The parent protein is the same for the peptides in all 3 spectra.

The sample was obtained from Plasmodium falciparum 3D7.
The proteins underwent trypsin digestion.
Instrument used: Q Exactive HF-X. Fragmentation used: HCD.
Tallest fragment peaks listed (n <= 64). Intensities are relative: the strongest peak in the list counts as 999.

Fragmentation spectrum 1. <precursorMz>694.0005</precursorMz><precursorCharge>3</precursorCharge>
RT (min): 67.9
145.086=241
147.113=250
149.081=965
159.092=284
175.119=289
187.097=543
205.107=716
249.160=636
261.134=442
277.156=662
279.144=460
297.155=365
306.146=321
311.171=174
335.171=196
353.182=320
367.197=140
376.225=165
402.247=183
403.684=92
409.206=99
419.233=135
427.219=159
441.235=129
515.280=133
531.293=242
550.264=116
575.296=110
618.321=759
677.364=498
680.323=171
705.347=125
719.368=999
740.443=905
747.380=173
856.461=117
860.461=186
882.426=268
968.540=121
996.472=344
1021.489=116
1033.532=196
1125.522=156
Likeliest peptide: LYVYESSIENYTSENLR, probability 99%
Fragment matches:
145.086=241 [?]
147.113=250 [?]
149.081=965 [?]
159.092=284 [?]
175.119=289 [y1]
187.097=543 [?]
205.107=716 [?]
249.160=636 [a2]
261.134=442 [?]
277.156=662 [b2]
279.144=460 [?]
297.155=365 [?]
306.146=321 [?]
311.171=174 [?]
335.171=196 [?]
353.182=320 [?]
367.197=140 [?]
376.225=165 [b3]
402.247=183 [y3]
403.684=92 [?]
409.206=99 [?]
419.233=135 [?]
427.219=159 [?]
441.235=129 [?]
515.280=133 [?]
531.293=242 [y4]
550.264=116 [?]
575.296=110 [?]
618.321=759 [y5]
677.364=498 [?]
680.323=171 [?]
705.347=125 [?]
719.368=999 [y6]
740.443=905 [?]
747.380=173 [?]
856.461=117 [?]
860.461=186 [?]
882.426=268 [y7]
968.540=121 [?]
996.472=344 [y8]
1021.489=116 [?]
1033.532=196 [?]
1125.522=156 [y9]

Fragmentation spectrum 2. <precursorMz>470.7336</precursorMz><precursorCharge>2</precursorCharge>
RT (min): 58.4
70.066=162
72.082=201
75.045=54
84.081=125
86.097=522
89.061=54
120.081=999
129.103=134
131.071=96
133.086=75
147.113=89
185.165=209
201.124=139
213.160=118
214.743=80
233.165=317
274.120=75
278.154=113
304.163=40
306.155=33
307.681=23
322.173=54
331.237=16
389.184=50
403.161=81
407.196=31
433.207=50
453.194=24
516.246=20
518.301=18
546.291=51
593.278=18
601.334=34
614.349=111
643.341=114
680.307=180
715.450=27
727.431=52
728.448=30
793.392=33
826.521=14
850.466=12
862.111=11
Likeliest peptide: FLSWEMK, probability 99%
Fragment matches:
70.066=162 [?]
72.082=201 [?]
75.045=54 [?]
84.081=125 [immonium K-NH3]
86.097=522 [immonium L/I]
89.061=54 [?]
120.081=999 [immonium F]
129.103=134 [y1-H2O]
131.071=96 [?]
133.086=75 [?]
147.113=89 [y1]
185.165=209 [?]
201.124=139 [int(LS)]
213.160=118 [?]
214.743=80 [?]
233.165=317 [a2]
274.120=75 [int(SW)]
278.154=113 [y2]
304.163=40 [?]
306.155=33 [?]
307.681=23 [?]
322.173=54 [?]
331.237=16 [?]
389.184=50 [y3-H2O]
403.161=81 [int(SWE)]
407.196=31 [y3]
433.207=50 [?]
453.194=24 [?]
516.246=20 [int(LSWE)]
518.301=18 [?]
546.291=51 [?]
593.278=18 [y4]
601.334=34 [?]
614.349=111 [?]
643.341=114 [?]
680.307=180 [y5]
715.450=27 [?]
727.431=52 [?]
728.448=30 [?]
793.392=33 [y6]
826.521=14 [?]
850.466=12 [?]
862.111=11 [?]
Likely co-fragmented peptide: KEIFTFPIEER, 3+, precursor 470.25. Ions: 304.16 [y2], 433.21 [y3], 518.30 [b4], 546.29 [y4], 643.34 [y5]

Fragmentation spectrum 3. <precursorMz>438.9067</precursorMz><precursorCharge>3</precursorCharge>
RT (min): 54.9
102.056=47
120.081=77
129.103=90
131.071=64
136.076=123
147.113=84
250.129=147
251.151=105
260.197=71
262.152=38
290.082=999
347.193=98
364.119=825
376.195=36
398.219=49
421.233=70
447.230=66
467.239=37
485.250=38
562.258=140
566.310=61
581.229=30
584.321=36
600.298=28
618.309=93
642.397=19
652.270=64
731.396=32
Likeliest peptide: LHFSVLENDLK, probability 99%
Fragment matches:
102.056=47 [immonium E]
120.081=77 [immonium F]
129.103=90 [y1-H2O]
131.071=64 [?]
136.076=123 [?]
147.113=84 [y1]
250.129=147 [?]
251.151=105 [b2]
260.197=71 [y2]
262.152=38 [?]
290.082=999 [?]
347.193=98 [?]
364.119=825 [?]
376.195=36 [?]
398.219=49 [b3]
421.233=70 [?]
447.230=66 [?]
467.239=37 [b4-H2O]
485.250=38 [b4]
562.258=140 [?]
566.310=61 [b5-H2O]
581.229=30 [?]
584.321=36 [b5]
600.298=28 [y5-H2O]
618.309=93 [y5]
642.397=19 [?]
652.270=64 [?]
731.396=32 [y6]

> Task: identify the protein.
Mitochondrial-processing peptidase subunit alpha, putative (PF3D7_0523100, Q8I3N3).

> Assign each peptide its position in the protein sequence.
LHFSVLENDLK (101-111), FLSWEMK (213-219), LYVYESSIENYTSENLR (258-274).

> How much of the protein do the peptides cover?
35 of its 534 residues (7%).